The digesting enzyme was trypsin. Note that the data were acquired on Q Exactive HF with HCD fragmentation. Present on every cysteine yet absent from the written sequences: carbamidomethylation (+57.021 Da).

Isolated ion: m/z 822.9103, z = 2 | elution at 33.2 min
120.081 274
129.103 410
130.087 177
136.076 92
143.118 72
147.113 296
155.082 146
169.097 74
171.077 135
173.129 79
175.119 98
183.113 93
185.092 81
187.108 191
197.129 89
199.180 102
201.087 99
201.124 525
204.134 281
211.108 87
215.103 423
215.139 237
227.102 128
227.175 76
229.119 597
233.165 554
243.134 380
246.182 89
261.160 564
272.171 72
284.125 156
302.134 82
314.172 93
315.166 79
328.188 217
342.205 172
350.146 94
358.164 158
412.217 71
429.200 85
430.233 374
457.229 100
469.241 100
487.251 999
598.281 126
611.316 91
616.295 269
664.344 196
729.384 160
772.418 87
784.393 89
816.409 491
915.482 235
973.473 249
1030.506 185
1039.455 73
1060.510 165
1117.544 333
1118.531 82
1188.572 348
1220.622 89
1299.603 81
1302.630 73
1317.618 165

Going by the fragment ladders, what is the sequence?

A precursor at m/z 822.9103 with charge 2+ means a neutral mass of 1643.806 Da.

y series from the C-terminal end, starting value H2O + H+ (19.018):
y1 147.113: +128.095 = K
y2 204.134: +57.021 = G
y4 430.233: +226.099 = perhaps E + P (order unknown)
y5 487.251: +57.018 = G
y6 616.295: +129.044 = E
y7 729.384: +113.089 = L/I
y8 816.409: +87.025 = S
y9 915.482: +99.073 = V
y10 1030.506: +115.024 = D
y11 1117.544: +87.038 = S
y12 1188.572: +71.028 = A
y13 1317.618: +129.046 = E
From the last y ion to the whole peptide (MH+): 327.20 = residues left unassigned

Stepping through the b ions from the N-terminus, beginning from a proton (1.007):
b2 215.103: +214.096 = perhaps D + V (order unknown)
b3 328.188: +113.085 = L/I
b4 457.229: +129.041 = E

Partial sequence: [214.096]LEASDVSLEG[226.099]GK. I and L are not distinguished.

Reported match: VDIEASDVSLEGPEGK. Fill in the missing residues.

214.096 = VD (calculated 214.095)
226.099 = PE (calculated 226.095)
Its calculated mass is 1643.789 Da, and the precursor gives 1643.806.

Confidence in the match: 99%
Marked peaks:
m/z 129.103: y1-18
m/z 130.087: y1-17
m/z 147.113: y1
m/z 155.082: int. GP
m/z 173.129: int. SL-28
m/z 183.113: int. SL-18
m/z 187.108: a2
m/z 201.087: int. EA
m/z 201.124: int. SL
m/z 204.134: y2
m/z 215.103: b2
m/z 215.139: int. IE-28
m/z 227.102: int. PE
m/z 243.134: int. IE
m/z 284.125: int. EGP
m/z 302.134: int. SDV
m/z 314.172: int. IEA
m/z 315.166: y3-18
m/z 328.188: b3
m/z 358.164: int. DIE
m/z 412.217: y4-18
m/z 429.200: int. DIEA
m/z 430.233: y4
m/z 457.229: b4
m/z 469.241: y5-18
m/z 487.251: y5
m/z 598.281: y6-18
m/z 616.295: y6
m/z 729.384: y7
m/z 816.409: y8
m/z 915.482: y9
m/z 1030.506: y10
m/z 1117.544: y11
m/z 1188.572: y12
m/z 1299.603: y13-18
m/z 1317.618: y13
Likely interfering peptide: EVLIESPPDYSAAPR [z=2] - y1 175.119, b2 229.119, y2 272.171, b3 342.205, y6 664.344, y9 973.473, y10 1060.510, y12 1302.630